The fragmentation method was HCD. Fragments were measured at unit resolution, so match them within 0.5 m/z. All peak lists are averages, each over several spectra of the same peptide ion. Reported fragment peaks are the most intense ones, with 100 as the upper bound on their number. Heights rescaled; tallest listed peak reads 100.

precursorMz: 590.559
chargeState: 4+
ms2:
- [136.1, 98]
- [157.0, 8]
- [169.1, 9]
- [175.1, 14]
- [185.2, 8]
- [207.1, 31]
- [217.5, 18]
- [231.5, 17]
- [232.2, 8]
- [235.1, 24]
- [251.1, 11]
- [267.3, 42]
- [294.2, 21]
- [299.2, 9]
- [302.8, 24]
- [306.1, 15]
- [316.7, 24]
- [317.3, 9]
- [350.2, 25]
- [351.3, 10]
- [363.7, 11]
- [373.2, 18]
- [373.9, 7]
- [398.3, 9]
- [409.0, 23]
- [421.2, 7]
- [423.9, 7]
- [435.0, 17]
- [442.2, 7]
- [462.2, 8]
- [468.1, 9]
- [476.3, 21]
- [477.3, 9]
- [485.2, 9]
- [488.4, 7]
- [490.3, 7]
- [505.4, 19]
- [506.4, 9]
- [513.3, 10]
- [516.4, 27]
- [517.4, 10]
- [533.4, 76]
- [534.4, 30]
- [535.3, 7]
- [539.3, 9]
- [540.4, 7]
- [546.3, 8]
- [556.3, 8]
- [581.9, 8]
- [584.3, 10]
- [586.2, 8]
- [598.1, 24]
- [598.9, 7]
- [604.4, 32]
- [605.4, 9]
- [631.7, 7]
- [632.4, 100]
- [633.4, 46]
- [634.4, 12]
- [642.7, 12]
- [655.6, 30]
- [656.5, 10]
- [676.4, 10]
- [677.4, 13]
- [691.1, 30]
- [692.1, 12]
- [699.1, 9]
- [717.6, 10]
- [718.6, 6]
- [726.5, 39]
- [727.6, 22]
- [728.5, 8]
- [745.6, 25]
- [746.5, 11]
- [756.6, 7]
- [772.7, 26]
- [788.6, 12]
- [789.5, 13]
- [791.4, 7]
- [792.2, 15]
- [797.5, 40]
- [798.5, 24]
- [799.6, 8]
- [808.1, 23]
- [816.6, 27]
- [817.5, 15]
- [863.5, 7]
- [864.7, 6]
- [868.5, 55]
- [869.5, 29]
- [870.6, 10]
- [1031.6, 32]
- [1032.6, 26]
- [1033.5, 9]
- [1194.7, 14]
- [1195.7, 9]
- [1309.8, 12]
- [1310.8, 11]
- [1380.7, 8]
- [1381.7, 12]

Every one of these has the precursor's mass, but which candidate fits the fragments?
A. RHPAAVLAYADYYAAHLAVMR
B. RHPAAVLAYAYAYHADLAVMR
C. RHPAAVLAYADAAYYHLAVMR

Choice A, RHPAAVLAYADYYAAHLAVMR. b and y ions matched: 34 for A, 27 for B and 31 for C.

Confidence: confident
Marked peaks:
175.1 y1
306.1 y2
476.3 y4
726.5 y6
363.7 y6++
797.5 y7
868.5 y8
435.0 y8++
1031.6 y9
1194.7 y10
598.1 y10++
1309.8 y11
655.6 y11++
1380.7 y12
691.1 y12++
772.7 y13++
808.1 y14++
294.2 b2
462.2 b4
533.4 b5
267.3 b5++
632.4 b6
316.7 b6++
745.6 b7
816.6 b8
409.0 b8++
490.3 b9++
505.4 a5
373.2 b3-H2O or b7++
516.4 y9++ or b5-NH3
586.2 parent-H2O++++
136.1 imm(Y)
477.3 y4 iso1
534.4 b5 iso1
633.4 b6 iso1
727.6 y6 iso1
869.5 y8 iso1
1032.6 y9 iso1
1195.7 y10 iso1
1310.8 y11 iso1